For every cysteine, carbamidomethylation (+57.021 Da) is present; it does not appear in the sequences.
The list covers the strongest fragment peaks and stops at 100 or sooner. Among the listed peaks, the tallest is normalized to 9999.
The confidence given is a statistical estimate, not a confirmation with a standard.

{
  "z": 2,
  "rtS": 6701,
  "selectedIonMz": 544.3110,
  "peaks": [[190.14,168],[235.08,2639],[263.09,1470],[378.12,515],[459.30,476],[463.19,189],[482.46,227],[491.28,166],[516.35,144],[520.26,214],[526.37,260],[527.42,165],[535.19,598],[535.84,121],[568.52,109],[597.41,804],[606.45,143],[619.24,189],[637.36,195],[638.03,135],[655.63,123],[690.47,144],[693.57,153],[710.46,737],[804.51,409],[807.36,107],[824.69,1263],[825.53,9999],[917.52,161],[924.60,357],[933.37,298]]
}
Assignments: 482.46: y4; 597.41: y5 +D; 710.46: y6 +L; 825.53: y7 +D; 924.60: y8 +V; 263.09: b2 +YV; 378.12: b3 +D; 491.28: b4 +L; 235.08: a2; 535.19: p-H2O++
Peptide call: YVDLDTLLK(+8)
Confidence: 0.99
PTMs: a heavy SILAC label on K9
Elemental formula: C44[13C]6H82N8[15N]2O16
Calculated mass: 1086.6052 Da
Intensity explained: 77%
Bond coverage: 5 of 8
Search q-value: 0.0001
Protein match: Putative 2-hydroxyacid dehydrogenase SAV2305 (SAV2305, Q99RW8)
Protein positions: 190-198
Measured neutral mass: 1086.607 Da
Order taken from the database: T6-K9

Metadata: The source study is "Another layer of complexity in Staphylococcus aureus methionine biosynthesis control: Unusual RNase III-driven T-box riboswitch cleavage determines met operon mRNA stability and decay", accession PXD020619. Taxon: Staphylococcus aureus subsp. aureus str. Newman. The protease used was trypsin. The fragmentation method was CID. Fragments were measured at unit resolution, so match them within 0.5 m/z.